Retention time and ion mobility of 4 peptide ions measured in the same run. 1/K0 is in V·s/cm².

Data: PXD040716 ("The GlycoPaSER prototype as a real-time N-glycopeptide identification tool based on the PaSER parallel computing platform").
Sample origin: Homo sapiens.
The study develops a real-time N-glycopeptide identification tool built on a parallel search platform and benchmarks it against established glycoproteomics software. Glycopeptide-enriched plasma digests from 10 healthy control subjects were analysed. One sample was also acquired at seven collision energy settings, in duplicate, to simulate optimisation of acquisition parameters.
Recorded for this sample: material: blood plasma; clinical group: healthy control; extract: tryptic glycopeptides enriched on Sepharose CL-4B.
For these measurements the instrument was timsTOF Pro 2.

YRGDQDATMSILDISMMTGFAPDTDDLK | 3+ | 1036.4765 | 14.4 min | 1.101
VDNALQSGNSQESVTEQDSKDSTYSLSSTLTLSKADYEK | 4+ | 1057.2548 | 10.1 min | 1.234
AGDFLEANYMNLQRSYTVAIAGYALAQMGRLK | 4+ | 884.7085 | 15.4 min | 1.179
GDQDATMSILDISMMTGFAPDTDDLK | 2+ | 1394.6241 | 14.9 min | 1.479